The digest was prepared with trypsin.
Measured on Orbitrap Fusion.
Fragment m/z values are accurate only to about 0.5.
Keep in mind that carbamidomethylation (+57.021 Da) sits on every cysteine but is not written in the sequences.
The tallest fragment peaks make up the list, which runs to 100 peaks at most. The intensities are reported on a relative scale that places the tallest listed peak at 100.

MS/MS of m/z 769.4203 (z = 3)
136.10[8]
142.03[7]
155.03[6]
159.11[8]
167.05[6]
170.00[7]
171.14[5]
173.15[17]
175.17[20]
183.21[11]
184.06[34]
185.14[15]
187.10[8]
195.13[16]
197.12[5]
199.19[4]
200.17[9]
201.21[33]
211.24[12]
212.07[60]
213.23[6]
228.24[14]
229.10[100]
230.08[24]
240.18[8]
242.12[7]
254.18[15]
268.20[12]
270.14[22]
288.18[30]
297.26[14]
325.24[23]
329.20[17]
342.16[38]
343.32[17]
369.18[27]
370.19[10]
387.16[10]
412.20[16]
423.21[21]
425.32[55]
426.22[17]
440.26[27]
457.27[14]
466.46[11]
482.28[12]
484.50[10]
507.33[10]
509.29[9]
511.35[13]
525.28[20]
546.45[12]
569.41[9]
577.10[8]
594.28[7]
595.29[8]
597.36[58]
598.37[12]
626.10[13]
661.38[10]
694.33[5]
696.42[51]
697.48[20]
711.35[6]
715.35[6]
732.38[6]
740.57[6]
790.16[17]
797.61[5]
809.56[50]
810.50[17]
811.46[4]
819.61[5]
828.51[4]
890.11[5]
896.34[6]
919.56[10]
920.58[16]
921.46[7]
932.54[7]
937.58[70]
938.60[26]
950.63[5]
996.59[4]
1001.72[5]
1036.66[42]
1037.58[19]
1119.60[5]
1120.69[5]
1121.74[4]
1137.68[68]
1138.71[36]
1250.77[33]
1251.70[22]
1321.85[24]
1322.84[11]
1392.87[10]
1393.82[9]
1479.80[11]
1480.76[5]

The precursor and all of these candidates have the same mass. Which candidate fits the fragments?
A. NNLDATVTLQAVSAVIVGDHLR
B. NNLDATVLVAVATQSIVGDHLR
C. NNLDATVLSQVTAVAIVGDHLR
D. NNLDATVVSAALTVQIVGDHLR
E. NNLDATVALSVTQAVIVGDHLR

D - NNLDATVVSAALTVQIVGDHLR. b and y ion matches: 12 for A, 14 for B, 15 for C, 23 for D and 13 for E.

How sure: confident
Peaks accounted for:
y1 +R	175.17
y2 +L	288.18
y3 +H	425.32
y5 +GD	597.36
y6 +V	696.42
y7 +I	809.56
y8 +Q	937.58
y9 +V	1036.66
y10 +T	1137.68
y10^2	569.41
y11 +L	1250.77
y11^2	626.10
y12 +A	1321.85
y12^2	661.38
y13 +A	1392.87
y15^2 +VS	790.16
y17^2 +TV	890.11
b2 +NN	229.10
b3 +L	342.16
b4 +D	457.27
y8-H2O	919.56
y8-NH3	920.58
y10-H2O	1119.60
b2-NH3	212.07
b3-NH3	325.24
b4-NH3	440.26
b5-NH3	511.35
b7-NH3	711.35
b19-H2O^2	932.54
a2	201.21
y14 or b15-H2O	1479.80
y3 13C	426.22
y5 13C	598.37
y6 13C	697.48
y7 13C	810.50
y8-NH3 13C	921.46
y8 13C	938.60
y9 13C	1037.58
y10 13C	1138.71
y11 13C	1251.70
y12 13C	1322.84
y13 13C	1393.82